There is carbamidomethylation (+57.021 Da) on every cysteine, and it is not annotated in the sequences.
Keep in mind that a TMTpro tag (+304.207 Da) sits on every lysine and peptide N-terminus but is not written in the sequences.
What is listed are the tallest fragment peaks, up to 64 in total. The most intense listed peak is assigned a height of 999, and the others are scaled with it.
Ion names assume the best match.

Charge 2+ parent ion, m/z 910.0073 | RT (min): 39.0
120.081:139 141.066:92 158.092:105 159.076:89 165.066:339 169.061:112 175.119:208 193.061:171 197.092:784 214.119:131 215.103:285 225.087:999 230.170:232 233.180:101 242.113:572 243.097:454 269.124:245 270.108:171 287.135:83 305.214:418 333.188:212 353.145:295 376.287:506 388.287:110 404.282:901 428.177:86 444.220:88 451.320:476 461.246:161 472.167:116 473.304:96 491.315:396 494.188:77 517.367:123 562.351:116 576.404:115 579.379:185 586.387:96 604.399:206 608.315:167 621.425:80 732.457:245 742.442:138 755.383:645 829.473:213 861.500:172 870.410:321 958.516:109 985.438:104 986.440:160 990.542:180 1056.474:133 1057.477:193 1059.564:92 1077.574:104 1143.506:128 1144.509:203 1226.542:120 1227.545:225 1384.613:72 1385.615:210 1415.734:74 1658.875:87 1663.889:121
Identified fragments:
- 451.320: y1
- 579.379: y2
- 742.442: y3
- 829.473: y4
- 958.516: y5
- 608.315: y7²⁺
- 1415.734: y9
- 404.282: b1
- 491.315: b2
- 604.399: b3
- 732.457: b4
- 861.500: b5
- 990.542: b6
- 1077.574: b7
- 562.351: y2-NH3
- 473.304: b2-H2O
- 586.387: b3-H2O
- 1059.564: b7-H2O
- 376.287: a1
- 576.404: a3
- 305.214: tag ion
Sequence: VSLQEESYQK
Estimated probability: 0.99
PTMs: only the fixed ones
Theoretical neutral mass: 1818.0020 Da
Intensity explained: 35%
Species: Rattus norvegicus
Precursor neutral mass: 1818.000 Da

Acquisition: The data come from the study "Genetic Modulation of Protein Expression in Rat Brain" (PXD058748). Sample origin: Rattus norvegicus. Sample conditions: material: whole brain. Cleavage enzyme: trypsin. The measurements used Orbitrap Fusion as the mass spectrometer and HCD for fragmentation.